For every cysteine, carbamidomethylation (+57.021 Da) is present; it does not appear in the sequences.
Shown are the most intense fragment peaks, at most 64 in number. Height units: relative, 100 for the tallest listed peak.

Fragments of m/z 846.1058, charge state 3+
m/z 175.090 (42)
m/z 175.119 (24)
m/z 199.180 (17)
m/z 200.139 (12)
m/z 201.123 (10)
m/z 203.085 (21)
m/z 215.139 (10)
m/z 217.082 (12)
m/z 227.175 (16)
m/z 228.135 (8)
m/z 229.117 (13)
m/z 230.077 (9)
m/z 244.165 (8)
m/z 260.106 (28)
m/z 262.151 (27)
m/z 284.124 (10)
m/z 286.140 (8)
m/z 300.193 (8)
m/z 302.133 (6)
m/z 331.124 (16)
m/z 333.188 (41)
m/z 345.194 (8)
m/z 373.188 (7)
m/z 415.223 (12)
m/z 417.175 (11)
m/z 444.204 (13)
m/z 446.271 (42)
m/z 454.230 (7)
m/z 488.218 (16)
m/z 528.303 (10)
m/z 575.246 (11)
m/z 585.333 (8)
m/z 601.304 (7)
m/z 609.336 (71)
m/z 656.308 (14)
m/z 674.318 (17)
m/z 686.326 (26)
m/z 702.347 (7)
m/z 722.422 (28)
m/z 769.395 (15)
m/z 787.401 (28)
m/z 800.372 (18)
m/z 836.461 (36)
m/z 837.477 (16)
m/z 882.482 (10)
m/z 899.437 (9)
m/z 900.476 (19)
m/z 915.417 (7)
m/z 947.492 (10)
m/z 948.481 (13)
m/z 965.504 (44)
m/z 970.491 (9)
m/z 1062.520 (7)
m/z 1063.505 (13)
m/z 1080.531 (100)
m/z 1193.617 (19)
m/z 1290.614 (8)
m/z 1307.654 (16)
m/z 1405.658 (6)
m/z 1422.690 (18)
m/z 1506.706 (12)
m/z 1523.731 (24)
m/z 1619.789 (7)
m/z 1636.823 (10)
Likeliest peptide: AMGLDSVLIITDNLDENLYLASR, 99%
Formula: C110H182N28O38S; Calculated mass: 2535.2891 Da; Cleavages seen: 21 of 22; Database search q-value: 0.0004; From protein: Large ribosomal subunit protein uL4 (rplD, Q1LI38); Position in protein: 145-167; Protein's organism: Cupriavidus metallidurans; Measured neutral mass: 2535.296 Da
Peak labels:
m/z 175.09: a2
m/z 175.12: y1
m/z 199.18: LI-CO internal
m/z 200.14: NL-CO internal
m/z 201.12: LD-CO internal
m/z 203.09: b2
m/z 215.14: IT internal
m/z 217.08: TD internal
m/z 227.18: LI internal
m/z 228.14: NL internal
m/z 229.12: LD internal
m/z 230.08: DN internal
m/z 260.11: b3
m/z 262.15: y2
m/z 284.12: DSV-H2O internal
m/z 286.14: GLD internal
m/z 300.19: SVL internal
m/z 302.13: DSV internal
m/z 331.12: TDN internal
m/z 333.19: y3
m/z 345.19: a4
m/z 373.19: b4
m/z 446.27: y4
m/z 488.22: b5
m/z 575.25: b6
m/z 609.34: y5
m/z 656.31: b7-H2O
m/z 674.32: b7
m/z 722.42: y6
m/z 769.40: b8-H2O
m/z 787.40: b8
m/z 836.46: y7
m/z 882.48: b9-H2O
m/z 947.49: y8-H2O
m/z 948.48: y8-NH3
m/z 965.50: y8
m/z 1062.52: y9-H2O
m/z 1063.51: y9-NH3
m/z 1080.53: y9
m/z 1193.62: y10
m/z 1307.65: y11
m/z 1405.66: y12-NH3
m/z 1422.69: y12
m/z 1506.71: y13-NH3
m/z 1523.73: y13
m/z 1619.79: y14-NH3
m/z 1636.82: y14

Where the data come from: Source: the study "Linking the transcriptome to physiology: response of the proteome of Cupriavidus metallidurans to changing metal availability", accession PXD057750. Sample origin: Cupriavidus metallidurans CH34. Recorded for this sample: medium: Tris-buffered mineral salt medium with sodium gluconate. The proteins were cleaved with trypsin. Instrument: Orbitrap Exploris 480 (fragmentation by HCD).